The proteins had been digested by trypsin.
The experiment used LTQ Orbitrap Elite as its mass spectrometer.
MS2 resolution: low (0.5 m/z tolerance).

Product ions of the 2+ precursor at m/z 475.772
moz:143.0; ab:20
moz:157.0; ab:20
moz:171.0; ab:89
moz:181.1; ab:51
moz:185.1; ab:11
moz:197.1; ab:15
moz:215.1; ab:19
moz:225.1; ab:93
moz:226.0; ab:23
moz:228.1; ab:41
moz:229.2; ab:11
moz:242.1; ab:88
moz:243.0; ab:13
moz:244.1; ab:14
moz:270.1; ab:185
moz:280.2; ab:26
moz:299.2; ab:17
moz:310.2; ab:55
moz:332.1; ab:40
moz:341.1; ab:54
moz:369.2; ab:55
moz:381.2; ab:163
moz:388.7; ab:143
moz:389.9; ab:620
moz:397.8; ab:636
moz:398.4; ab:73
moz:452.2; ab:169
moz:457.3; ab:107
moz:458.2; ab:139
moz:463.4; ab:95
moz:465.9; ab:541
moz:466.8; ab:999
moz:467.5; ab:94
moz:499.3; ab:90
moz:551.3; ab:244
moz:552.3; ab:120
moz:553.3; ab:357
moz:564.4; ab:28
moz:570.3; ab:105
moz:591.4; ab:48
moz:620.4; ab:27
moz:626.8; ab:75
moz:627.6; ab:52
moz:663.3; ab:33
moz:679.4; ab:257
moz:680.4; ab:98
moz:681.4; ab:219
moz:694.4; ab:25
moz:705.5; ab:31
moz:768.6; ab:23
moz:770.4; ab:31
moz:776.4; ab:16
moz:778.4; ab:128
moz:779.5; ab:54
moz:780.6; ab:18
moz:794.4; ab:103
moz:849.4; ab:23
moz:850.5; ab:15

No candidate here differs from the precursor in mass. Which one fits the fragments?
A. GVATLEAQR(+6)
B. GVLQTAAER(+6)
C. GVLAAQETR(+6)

B; GVLQTAAER(+6). In terms of matched b and y ions, the counts are 6 for A, 15 for B and 8 for C.

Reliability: 99%
What each peak is: y1 +R(+6) 181.1, y2 +E 310.2, y3 +A 381.2, y4 +A 452.2, y5 +T 553.3, y6 +Q 681.4, y6²⁺ 341.1, y7 +L 794.4, y7²⁺ 397.8, b2 +GV 157.0, b3 +L 270.1, b5 +QT 499.3, b6 +A 570.3, b8 +AE 770.4, y6-H2O 663.3, y7-H2O 776.4, a3 242.1, prec-H2O²⁺ 466.8